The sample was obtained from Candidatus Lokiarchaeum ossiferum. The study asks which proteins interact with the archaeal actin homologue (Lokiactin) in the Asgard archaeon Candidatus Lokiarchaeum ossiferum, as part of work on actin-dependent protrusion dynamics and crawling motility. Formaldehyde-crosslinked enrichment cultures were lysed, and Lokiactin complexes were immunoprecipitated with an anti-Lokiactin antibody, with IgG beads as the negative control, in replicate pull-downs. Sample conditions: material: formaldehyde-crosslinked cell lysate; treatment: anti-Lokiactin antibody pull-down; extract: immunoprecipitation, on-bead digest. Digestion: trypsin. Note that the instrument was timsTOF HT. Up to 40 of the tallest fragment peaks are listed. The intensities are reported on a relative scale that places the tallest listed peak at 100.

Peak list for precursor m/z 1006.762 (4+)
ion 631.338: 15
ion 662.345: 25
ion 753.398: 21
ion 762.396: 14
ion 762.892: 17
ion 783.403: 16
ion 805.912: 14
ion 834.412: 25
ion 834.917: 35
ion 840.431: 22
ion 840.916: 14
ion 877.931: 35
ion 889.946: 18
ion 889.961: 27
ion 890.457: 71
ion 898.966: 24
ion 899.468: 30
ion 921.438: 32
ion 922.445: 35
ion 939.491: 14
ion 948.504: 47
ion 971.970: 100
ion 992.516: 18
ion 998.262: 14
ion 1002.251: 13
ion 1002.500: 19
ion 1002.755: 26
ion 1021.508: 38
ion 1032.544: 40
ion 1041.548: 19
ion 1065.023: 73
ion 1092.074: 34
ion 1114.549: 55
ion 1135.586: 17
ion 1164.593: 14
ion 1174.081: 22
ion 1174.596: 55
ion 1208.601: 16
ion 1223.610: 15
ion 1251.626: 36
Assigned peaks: y6 (631.338), y16(2+) (834.412), y17(2+) +S (877.931), y18(2+) +S (921.438), y19(2+) +T (971.970), y20(2+) +V (1021.508), y21(2+) +S (1065.023), y22(2+) +V (1114.549), b12(2+) (662.345), b14(2+) +SL (762.396), b15(2+) +S (805.912), b17(2+) +SV (898.966), b18(2+) +V (948.504), b20(2+) +SV (1041.548), b21(2+) +T (1092.074), b22(2+) +S (1135.586), b14-H2O(2+) (753.398), b16-H2O(2+) (840.431), b16-NH3(2+) (840.916), b17-H2O(2+) (889.961), b17-NH3(2+) (890.457), b18-H2O(2+) (939.491), b20-H2O(2+) (1032.544), parent-H2O(4+) (1002.251), parent-NH3(4+) (1002.500), b14(2+)+i (762.892), y16(2+)+i (834.917), b17(2+)+i (899.468), parent-NH3(4+)+i (1002.755)
Proposed peptide: TFPSVRQSSGLYSLSSVVSVTSSSQPVTCNVAHPATNTK
Assignment confidence: 90%
Molecular formula: C172H279N49O60S; Calculated mass: 4023.0008 Da; Share of listed intensity explained: 78%; Backbone bonds with an ion: 11 of 38; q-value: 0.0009; Precursor neutral mass: 4023.019 Da